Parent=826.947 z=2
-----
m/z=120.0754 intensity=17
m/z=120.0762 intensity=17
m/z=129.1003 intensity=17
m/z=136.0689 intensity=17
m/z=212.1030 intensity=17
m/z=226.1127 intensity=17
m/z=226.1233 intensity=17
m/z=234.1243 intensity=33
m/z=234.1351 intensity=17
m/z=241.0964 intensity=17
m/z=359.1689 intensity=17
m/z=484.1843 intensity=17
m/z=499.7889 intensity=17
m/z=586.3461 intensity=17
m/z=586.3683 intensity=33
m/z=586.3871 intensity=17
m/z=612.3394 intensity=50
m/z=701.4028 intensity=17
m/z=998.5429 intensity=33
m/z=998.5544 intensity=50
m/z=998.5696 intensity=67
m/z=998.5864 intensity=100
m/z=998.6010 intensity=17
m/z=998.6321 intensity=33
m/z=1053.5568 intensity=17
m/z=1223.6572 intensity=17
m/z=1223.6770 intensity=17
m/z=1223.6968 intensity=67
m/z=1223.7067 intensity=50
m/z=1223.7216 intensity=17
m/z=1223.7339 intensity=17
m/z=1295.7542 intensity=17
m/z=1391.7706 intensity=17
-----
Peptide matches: {"NFPAPGAPSLDGAGLLR": "90%"}
Chemical formula: C74H117N21O22; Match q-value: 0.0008; Species: Chlamydomonas reinhardtii; Neutral mass: 1651.879 Da; Order not shown by the fragments: N1-F2, P5-A7, P8-L10, G12-R17
Identified fragments:
-----
m/z=120.0754 intensity=17 ann=none
m/z=120.0762 intensity=17 ann=none
m/z=129.1003 intensity=17 ann=none
m/z=136.0689 intensity=17 ann=none
m/z=212.1030 intensity=17 ann=none
m/z=226.1127 intensity=17 ann=none
m/z=226.1233 intensity=17 ann=none
m/z=234.1243 intensity=33 ann=a(2)
m/z=234.1351 intensity=17 ann=none
m/z=241.0964 intensity=17 ann=none
m/z=359.1689 intensity=17 ann=b(3)
m/z=484.1843 intensity=17 ann=none
m/z=499.7889 intensity=17 ann=y(10)++
m/z=586.3461 intensity=17 ann=none
m/z=586.3683 intensity=33 ann=y(6)
m/z=586.3871 intensity=17 ann=none
m/z=612.3394 intensity=50 ann=y(13)++
m/z=701.4028 intensity=17 ann=y(7)
m/z=998.5429 intensity=33 ann=none
m/z=998.5544 intensity=50 ann=none
m/z=998.5696 intensity=67 ann=y(10)
m/z=998.5864 intensity=100 ann=none
m/z=998.6010 intensity=17 ann=none
m/z=998.6321 intensity=33 ann=none
m/z=1053.5568 intensity=17 ann=none
m/z=1223.6572 intensity=17 ann=none
m/z=1223.6770 intensity=17 ann=y(13)
m/z=1223.6968 intensity=67 ann=none
m/z=1223.7067 intensity=50 ann=none
m/z=1223.7216 intensity=17 ann=none
m/z=1223.7339 intensity=17 ann=none
m/z=1295.7542 intensity=17 ann=none
m/z=1391.7706 intensity=17 ann=y(15)
-----

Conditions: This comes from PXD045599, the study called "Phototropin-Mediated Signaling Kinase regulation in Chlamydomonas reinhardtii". Taxon: Chlamydomonas reinhardtii. Digestion protease: trypsin. These spectra were measured on TripleTOF 5600.